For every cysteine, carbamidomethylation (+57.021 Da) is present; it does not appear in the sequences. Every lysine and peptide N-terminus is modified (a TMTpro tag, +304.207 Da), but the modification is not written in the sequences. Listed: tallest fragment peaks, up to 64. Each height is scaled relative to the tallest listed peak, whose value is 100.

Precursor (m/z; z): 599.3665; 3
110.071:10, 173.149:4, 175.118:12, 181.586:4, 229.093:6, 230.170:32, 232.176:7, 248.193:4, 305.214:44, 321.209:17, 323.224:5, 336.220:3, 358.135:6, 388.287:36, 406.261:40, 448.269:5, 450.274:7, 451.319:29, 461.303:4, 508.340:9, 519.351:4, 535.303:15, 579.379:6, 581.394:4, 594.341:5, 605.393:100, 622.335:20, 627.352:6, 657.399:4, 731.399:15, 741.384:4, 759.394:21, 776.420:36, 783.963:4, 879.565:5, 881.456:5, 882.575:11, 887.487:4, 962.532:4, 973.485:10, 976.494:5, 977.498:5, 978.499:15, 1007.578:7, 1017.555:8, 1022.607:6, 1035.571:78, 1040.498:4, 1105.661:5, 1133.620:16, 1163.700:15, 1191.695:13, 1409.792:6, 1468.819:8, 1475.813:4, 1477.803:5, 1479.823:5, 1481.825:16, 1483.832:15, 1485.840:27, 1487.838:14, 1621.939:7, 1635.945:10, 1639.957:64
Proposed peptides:
#1 TESHKPGK [firm]
PTMs: only the fixed ones
Monoisotopic mass: 1795.0774 Da
Explained intensity: 38%
Bonds covered: 7 of 7
From protein: Histone H2A type 2-B (H2ac21, Q64522)
Species: Mus musculus
Order not shown by the fragments: none
Assigned peaks:
110.071:10 [H immonium], 173.149:4 [?], 175.118:12 [?], 181.586:4 [?], 229.093:6 [?], 230.170:32 [?], 232.176:7 [?], 248.193:4 [?], 305.214:44 [tag ion], 321.209:17 [?], 323.224:5 [?], 336.220:3 [?], 358.135:6 [?], 388.287:36 [?], 406.261:40 [b1], 448.269:5 [?], 450.274:7 [?], 451.319:29 [y1], 461.303:4 [?], 508.340:9 [y2], 519.351:4 [y4^2], 535.303:15 [b2], 579.379:6 [?], 581.394:4 [?], 594.341:5 [a3], 605.393:100 [y3], 622.335:20 [b3], 627.352:6 [?], 657.399:4 [int SHK], 731.399:15 [a4], 741.384:4 [b4-H2O], 759.394:21 [b4], 776.420:36 [?], 783.963:4 [?], 879.565:5 [?], 881.456:5 [?], 882.575:11 [?], 887.487:4 [?], 962.532:4 [?], 973.485:10 [?], 976.494:5 [?], 977.498:5 [?], 978.499:15 [?], 1007.578:7 [?], 1017.555:8 [?], 1022.607:6 [?], 1035.571:78 [?], 1040.498:4 [?], 1105.661:5 [?], 1133.620:16 [?], 1163.700:15 [a5], 1191.695:13 [b5], 1409.792:6 [?], 1468.819:8 [?], 1475.813:4 [?], 1477.803:5 [?], 1479.823:5 [?], 1481.825:16 [?], 1483.832:15 [?], 1485.840:27 [?], 1487.838:14 [?], 1621.939:7 [?], 1635.945:10 [?], 1639.957:64 [?]

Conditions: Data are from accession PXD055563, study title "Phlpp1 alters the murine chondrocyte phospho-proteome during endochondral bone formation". This sample is of Mus musculus origin. Conditions of this sample: material: chondrocytes; extract: total protein (unenriched); fraction: 11. The sample was digested using trypsin. Measured on Orbitrap Fusion Lumos.